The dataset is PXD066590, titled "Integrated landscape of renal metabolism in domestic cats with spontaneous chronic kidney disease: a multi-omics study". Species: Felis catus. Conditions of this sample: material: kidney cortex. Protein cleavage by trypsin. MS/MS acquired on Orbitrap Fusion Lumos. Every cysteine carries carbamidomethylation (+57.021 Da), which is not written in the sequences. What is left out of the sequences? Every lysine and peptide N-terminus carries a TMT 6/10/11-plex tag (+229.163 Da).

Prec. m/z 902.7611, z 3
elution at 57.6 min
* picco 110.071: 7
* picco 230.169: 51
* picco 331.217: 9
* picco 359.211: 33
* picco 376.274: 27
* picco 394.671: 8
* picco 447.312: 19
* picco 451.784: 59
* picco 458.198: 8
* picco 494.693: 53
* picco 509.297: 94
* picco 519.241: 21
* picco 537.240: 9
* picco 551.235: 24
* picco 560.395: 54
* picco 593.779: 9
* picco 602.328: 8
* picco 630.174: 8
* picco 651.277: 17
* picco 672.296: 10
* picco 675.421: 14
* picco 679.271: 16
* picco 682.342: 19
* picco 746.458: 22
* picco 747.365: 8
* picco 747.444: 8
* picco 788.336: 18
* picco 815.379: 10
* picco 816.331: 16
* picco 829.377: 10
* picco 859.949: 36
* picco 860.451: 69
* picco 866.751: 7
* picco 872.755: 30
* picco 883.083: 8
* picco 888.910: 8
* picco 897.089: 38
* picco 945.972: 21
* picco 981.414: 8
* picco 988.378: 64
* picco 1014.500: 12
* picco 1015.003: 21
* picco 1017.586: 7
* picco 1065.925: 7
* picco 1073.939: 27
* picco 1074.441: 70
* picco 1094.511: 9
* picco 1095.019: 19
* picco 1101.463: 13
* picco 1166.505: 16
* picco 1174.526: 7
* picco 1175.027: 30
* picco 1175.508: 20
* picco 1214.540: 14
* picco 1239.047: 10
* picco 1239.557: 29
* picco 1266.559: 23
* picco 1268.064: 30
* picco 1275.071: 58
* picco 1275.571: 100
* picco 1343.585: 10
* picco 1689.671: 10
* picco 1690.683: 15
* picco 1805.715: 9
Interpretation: ECCHGDLLECADDRADLAK
Est. probability: 99%
Modified residues: only the fixed ones; Elemental formula: C104[13C]8H182N30[15N]2O39S3; Monoisotopic mass: 2705.2613 Da; Precursor error: +0.1 ppm; Intensity explained: 65%; Backbone bonds with an ion: 16 of 18; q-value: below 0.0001; Order not fixed by the main ion series: G5-D6, A11-D12
Explained peaks: 110.071 [immonium H] | 230.169 [whole tag] | 331.217 [a1] | 359.211 [b1] | 376.274 [y1] | 447.312 [y2] | 451.784 [y6(2+)] | 458.198 [internal-ADDR] | 494.693 [b6(2+)] | 509.297 [y7(2+)] | 519.241 [b2] | 551.235 [b7(2+)] | 560.395 [y3] | 602.328 [y9(2+)] | 651.277 [a3] | 672.296 [b9(2+)] | 675.421 [y4] | 679.271 [b3] | 682.342 [y10(2+)] | 746.458 [y5] | 788.336 [a4] | 816.331 [b4] | 859.949 [y13(2+)] | 860.451 [y13(2+) iso1] | 897.089 [precursor-NH3(3+)] | 945.972 [y15(2+)] | 988.378 [b6] | 1014.500 [y16(2+)] | 1015.003 [y16(2+) iso1] | 1017.586 [y7] | 1073.939 [b16(2+)] | 1094.511 [y17(2+)] | 1095.019 [y17(2+) iso1] | 1101.463 [b7] | 1174.526 [y18(2+)] | 1214.540 [b8] | 1343.585 [b9] | 1689.671 [b12] | 1690.683 [b12 iso1]